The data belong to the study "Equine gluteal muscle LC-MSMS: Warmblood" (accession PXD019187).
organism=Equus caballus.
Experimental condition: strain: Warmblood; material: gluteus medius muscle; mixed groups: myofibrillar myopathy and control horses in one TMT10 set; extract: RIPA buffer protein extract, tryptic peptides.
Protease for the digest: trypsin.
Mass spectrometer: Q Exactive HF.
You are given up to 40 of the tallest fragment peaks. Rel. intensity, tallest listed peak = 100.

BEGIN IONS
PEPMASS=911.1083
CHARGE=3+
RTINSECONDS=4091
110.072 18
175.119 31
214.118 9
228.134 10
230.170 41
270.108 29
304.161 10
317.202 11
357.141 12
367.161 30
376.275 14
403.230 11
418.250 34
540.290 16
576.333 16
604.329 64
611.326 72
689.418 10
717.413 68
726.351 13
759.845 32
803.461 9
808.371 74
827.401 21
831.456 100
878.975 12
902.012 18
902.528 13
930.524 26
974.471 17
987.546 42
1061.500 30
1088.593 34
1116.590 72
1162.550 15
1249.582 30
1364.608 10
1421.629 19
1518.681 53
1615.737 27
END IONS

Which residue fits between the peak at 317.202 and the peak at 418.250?
With a residue mass of 101.048, threonine (T) matches the gap of 101.048.

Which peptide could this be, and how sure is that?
{"[+229.1629]-STWLNVGEPPGDSTSFTDAHVER": 0.99}

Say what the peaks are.
y1 175.12 | y2 304.16 | y3 403.23 | y4 540.29 | y5 611.33 | y6 726.35 | y7 827.40 | y8 974.47 | y9 1061.50 | y10 1162.55 | y11 1249.58 | y12 1364.61 | y13 1421.63 | y14 1518.68 | y14 2+ 759.85 | y15 1615.74 | y15 2+ 808.37 | b1 317.20 | b2 418.25 | b3 604.33 | b4 717.41 | b5 831.46 | b6 930.52 | b7 987.55 | b8 1116.59 | a3 576.33 | a4 689.42 | a5 803.46 | a6 902.53 | a8 1088.59 | NV internal 214.12 | LN internal 228.13 | PGD internal 270.11 | PGDS internal 357.14 | PPGD internal 367.16 | imm. H 110.07 | intact tag 230.17

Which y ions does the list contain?
y1, y2, y3, y4, y5, y6, y7, y8, y9, y10, y11, y12, y13, y14 and y15.

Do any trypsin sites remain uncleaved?
Zero.

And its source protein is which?
Immunoglobulin-like and fibronectin type III domain-containing protein 1 (A0A3Q2HDI2), residues 2083 to 2105 (shared; other genes: 2).

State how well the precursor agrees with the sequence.
The computed m/z is 911.1102; the error is therefore -2.1 ppm.